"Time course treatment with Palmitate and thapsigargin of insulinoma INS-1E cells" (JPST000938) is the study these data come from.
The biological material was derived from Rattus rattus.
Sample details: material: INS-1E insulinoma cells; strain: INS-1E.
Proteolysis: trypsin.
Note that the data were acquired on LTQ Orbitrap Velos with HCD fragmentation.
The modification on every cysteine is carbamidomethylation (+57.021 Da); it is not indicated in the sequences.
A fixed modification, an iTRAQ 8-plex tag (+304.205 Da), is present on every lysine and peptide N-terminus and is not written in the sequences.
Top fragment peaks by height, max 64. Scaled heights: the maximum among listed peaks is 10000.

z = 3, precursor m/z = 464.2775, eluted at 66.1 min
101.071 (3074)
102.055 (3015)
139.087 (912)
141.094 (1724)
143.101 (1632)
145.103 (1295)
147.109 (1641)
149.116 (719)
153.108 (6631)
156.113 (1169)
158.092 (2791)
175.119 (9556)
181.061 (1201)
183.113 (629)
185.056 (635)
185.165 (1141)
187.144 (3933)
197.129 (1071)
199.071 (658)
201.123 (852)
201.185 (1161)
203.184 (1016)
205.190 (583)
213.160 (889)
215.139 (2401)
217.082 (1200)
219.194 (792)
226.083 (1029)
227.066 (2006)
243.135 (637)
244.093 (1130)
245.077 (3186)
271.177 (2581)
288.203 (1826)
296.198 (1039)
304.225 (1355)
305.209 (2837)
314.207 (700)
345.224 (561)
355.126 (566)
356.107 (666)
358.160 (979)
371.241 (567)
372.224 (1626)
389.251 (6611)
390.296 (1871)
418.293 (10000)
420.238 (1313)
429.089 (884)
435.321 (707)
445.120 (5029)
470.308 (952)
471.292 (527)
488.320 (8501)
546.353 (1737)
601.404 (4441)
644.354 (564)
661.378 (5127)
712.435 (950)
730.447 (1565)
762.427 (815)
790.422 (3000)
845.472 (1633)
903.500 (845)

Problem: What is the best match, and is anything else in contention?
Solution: {"LQDELVTLR": 0.99}

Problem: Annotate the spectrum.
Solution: 175.12 = y1, 288.20 = y2, 389.25 = y3, 488.32 = y4, 601.40 = y5, 730.45 = y6, 845.47 = y7, 418.29 = b1, 546.35 = b2, 661.38 = b3, 790.42 = b4, 903.50 = b5, 158.09 = y1-NH3, 271.18 = y2-NH3, 371.24 = y3-H2O, 372.22 = y3-NH3, 470.31 = y4-H2O, 471.29 = y4-NH3, 712.44 = y6-H2O, 644.35 = b3-NH3, 390.30 = a1, 762.43 = a4, 183.11 = int. VT-H2O, 185.17 = int. LV-CO, 187.14 = int. TL-CO, 197.13 = int. TL-H2O, 201.12 = int. VT, 213.16 = int. LV, 215.14 = int. TL, 217.08 = int. DE-CO, 227.07 = int. DE-H2O, 243.14 = int. EL, 244.09 = int. QD, 245.08 = int. DE, 296.20 = int. LVT-H2O, 314.21 = int. LVT, 358.16 = int. DEL, 101.07 = immonium Q, 102.06 = immonium E, 305.21 = whole tag

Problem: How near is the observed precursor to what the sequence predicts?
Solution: We calculate m/z 464.2784, so the error is -2.0 ppm.

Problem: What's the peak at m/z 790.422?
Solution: m/z 790.422 is assigned as b4, that is, the first 4 residues (LQDE), charge 1+.

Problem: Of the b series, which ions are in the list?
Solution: b1, b2, b3, b4 and b5.

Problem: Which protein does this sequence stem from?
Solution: Microtubule-actin cross-linking factor 1 (Macf1, D3ZHV2, Rattus norvegicus), residues 512 to 520.